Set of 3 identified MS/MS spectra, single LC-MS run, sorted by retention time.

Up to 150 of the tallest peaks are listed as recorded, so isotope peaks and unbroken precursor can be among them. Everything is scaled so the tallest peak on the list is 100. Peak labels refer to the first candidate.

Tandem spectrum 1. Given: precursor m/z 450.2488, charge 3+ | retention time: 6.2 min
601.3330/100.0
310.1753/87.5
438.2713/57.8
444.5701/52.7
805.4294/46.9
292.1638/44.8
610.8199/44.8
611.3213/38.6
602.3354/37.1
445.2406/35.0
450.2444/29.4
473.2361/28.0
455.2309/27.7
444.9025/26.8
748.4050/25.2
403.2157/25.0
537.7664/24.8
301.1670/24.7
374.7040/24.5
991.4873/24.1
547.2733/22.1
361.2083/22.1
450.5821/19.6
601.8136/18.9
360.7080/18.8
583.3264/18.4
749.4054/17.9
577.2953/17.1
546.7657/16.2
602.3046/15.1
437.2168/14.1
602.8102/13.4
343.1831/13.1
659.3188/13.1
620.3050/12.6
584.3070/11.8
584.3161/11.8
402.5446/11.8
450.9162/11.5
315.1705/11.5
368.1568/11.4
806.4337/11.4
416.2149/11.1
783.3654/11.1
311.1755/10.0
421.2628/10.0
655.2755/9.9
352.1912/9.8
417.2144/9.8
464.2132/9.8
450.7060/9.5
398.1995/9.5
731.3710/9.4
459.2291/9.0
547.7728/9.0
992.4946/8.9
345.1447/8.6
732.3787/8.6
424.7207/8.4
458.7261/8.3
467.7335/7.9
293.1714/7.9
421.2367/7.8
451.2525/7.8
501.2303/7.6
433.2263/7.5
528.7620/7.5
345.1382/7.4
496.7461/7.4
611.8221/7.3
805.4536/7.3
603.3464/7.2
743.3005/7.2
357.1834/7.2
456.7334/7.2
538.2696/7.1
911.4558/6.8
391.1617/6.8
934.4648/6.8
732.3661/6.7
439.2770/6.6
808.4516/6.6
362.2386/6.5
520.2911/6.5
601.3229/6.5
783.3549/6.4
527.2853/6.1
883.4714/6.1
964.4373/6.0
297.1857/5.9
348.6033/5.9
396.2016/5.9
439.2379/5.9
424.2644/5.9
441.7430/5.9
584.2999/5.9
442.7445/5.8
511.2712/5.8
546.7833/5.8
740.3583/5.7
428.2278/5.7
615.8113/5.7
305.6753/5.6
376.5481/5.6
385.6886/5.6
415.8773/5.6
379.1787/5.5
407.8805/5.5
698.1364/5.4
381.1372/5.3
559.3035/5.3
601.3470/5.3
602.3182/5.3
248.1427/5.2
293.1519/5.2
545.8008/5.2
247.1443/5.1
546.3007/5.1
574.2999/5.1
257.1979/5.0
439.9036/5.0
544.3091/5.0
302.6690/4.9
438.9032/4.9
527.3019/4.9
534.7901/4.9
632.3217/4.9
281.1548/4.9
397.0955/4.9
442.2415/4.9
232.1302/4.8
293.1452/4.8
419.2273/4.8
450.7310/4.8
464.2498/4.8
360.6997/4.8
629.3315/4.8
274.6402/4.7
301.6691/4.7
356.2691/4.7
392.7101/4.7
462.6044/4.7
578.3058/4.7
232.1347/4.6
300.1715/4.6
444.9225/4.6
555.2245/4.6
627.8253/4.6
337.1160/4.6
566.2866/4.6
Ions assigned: 310.1753: y2; 438.2713: y3; 805.4294: y6; 403.2157: y6++; 934.4648: y7; 467.7335: y7++; 991.4873: y8; 546.7657: y9++; 610.8199: y10++; 257.1979: b2; 544.3091: b5; 601.3330: b6; 301.1670: b6++; 748.4050: b7; 374.7040: b7++; 911.4558: b8; 520.2911: b9++; 601.8136: b10++; 293.1519: y2-NH3; 421.2367: y3-NH3; 458.7261: y7-H2O++; 459.2291: y7-NH3++; 537.7664: y9-H2O++; 602.3046: y10-NH3++; 527.2853: b5-NH3; 583.3264: b6-H2O; 584.3070: b6-NH3; 292.1638: b6-H2O++; 731.3710: b7-NH3; 511.2712: b9-H2O++; 883.4714: a8; 444.5701: precursor-NH3+++; 450.2444: precursor+++; 345.1382: internal TGEG; 391.1617: internal GEGF; 416.2149: internal KTGE; 455.2309: internal YKY; 301.6691: b6++ M+1; 311.1755: y2 M+1; 439.2770: y3 M+1; 444.9025: precursor-NH3+++ M+1; 445.2406: precursor-NH3+++ M+2; 450.5821: precursor+++ M+1; 450.9162: precursor+++ M+2; 451.2525: precursor+++ M+3; 538.2696: y9-H2O++ M+1; 602.3182: b10++ M+1; 602.8102: y10-NH3++ M+1; 611.3213: y10++ M+1; 611.8221: y10++ M+2; 732.3787: b7-NH3 M+1; 749.4054: b7 M+1; 806.4337: y6 M+1; 992.4946: y8 M+1
Interpretation: KKTGEGFYKYK, confident

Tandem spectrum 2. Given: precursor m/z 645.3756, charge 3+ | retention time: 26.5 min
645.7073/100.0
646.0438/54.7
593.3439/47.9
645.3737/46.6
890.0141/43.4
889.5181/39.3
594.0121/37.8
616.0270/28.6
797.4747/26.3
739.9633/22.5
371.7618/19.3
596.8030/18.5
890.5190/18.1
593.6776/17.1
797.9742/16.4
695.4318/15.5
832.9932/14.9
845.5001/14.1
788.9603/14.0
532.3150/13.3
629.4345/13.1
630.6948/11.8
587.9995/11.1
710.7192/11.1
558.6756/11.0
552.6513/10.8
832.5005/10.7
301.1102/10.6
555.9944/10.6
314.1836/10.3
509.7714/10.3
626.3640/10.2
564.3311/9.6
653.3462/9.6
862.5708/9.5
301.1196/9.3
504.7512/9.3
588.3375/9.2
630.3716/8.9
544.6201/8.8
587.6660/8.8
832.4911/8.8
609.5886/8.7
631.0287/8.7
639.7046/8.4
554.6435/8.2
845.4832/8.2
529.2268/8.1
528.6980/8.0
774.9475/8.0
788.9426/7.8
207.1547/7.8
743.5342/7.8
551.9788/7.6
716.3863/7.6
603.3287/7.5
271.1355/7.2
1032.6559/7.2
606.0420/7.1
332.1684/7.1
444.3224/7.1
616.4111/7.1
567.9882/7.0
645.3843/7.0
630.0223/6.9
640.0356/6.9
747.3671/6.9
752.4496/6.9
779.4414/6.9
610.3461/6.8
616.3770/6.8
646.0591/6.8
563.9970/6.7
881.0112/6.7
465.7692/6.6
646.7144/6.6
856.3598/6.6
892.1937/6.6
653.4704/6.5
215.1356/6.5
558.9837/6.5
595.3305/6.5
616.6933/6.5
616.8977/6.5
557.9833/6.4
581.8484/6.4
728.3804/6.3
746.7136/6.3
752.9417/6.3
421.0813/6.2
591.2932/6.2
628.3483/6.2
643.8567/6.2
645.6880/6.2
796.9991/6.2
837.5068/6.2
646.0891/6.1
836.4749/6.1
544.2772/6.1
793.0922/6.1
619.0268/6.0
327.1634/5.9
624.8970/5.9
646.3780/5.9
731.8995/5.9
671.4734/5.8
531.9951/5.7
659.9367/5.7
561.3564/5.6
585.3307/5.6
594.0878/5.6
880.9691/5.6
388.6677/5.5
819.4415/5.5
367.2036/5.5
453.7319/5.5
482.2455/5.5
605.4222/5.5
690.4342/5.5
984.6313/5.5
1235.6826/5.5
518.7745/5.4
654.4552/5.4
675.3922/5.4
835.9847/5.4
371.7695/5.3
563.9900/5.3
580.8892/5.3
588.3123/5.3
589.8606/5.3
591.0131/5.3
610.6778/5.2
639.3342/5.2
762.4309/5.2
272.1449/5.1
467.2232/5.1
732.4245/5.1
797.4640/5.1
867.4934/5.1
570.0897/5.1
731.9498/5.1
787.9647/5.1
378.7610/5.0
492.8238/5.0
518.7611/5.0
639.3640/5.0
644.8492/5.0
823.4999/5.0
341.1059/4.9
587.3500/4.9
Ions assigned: 444.3224: y4; 629.4345: y6; 371.7618: y7++; 984.6313: y9; 492.8238: y9++; 561.3564: y10++; 832.4911: y15++; 889.5181: y16++; 593.3439: y16+++; 626.3640: y17+++; 271.1355: b3; 596.8030: b11++; 653.3462: b12++; 616.8977: y11-NH3++; 787.9647: y14-H2O++; 823.4999: y15-H2O++; 881.0112: y16-NH3++; 467.2232: b9-NH3++; 639.3640: precursor-H2O+++; 639.7046: precursor-NH3+++; 645.3737: precursor+++; 593.6776: y16+++ M+1; 640.0356: precursor-NH3+++ M+1; 645.7073: precursor+++ M+1; 646.0438: precursor+++ M+2; 646.3780: precursor+++ M+3; 832.9932: y15++ M+1; 890.0141: y16++ M+1; 890.5190: y16++ M+2
Interpretation: GVNADVEKHLELGKKLLA, fairly confident

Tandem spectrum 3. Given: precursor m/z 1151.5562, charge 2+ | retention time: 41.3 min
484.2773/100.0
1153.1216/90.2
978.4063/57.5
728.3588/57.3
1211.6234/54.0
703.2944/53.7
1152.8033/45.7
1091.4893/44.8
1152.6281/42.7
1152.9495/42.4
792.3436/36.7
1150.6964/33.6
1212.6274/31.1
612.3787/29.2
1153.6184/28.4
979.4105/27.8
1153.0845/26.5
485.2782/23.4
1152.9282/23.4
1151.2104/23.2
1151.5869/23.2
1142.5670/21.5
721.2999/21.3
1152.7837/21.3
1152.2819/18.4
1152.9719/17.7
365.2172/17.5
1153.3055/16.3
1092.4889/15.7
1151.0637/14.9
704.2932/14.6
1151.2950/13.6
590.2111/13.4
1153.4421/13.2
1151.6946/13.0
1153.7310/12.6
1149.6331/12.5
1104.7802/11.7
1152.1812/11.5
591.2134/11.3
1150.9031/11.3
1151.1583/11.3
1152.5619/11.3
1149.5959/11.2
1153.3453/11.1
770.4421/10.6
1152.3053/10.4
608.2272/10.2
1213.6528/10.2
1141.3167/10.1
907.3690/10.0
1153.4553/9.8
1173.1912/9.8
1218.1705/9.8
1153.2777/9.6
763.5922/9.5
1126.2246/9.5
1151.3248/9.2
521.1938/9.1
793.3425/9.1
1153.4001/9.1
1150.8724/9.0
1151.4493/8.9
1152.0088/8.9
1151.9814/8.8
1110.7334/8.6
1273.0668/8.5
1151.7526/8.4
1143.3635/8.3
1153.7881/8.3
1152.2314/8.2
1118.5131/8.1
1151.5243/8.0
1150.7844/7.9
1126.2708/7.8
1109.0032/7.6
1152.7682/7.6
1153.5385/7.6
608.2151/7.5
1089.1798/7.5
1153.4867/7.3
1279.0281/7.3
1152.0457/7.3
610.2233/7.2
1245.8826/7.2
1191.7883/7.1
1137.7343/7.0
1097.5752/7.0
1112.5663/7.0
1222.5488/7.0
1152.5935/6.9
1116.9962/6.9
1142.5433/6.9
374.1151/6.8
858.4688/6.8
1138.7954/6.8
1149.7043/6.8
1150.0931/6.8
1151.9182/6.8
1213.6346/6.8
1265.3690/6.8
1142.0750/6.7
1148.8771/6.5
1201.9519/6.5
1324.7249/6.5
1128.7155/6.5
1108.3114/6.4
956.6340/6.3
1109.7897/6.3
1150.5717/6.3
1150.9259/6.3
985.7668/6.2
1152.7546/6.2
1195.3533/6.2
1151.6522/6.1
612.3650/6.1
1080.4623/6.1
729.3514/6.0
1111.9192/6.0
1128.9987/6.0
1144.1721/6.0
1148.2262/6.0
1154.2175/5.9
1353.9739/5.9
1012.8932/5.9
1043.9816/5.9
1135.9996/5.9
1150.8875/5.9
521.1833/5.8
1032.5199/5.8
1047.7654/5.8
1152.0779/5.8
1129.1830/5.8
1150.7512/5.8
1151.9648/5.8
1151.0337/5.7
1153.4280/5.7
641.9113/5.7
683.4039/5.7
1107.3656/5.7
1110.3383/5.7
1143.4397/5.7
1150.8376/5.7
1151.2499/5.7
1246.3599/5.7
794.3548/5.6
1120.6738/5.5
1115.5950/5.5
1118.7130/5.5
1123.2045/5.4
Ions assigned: 484.2773: y5; 612.3650: y6; 683.4039: y7; 770.4421: y8; 1211.6234: y12; 1324.7249: y13; 374.1151: b3; 521.1833: b4; 608.2151: b5; 721.2999: b6; 792.3436: b7; 907.3690: b8; 978.4063: b9; 1091.4893: b10; 590.2111: b5-H2O; 703.2944: b6-H2O; 1142.5433: precursor-H2O++; 365.2172: internal PPAV; 485.2782: y5 M+1; 704.2932: b6-H2O M+1; 793.3425: b7 M+1; 979.4105: b9 M+1; 1092.4889: b10 M+1; 1212.6274: y12 M+1; 1213.6346: y12 M+2
Interpretation: (ac)-SDEFSLADALPEQSSAKPPAVT, confident

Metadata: organism=Mus musculus. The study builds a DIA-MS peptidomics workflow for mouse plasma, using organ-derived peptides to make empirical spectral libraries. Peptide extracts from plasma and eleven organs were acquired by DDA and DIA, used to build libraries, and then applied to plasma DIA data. Sample conditions: material: kidney; extract: endogenous peptide extract. No digest: the peptides were measured without adding a protease. Mass spectrometer used: timsTOF HT.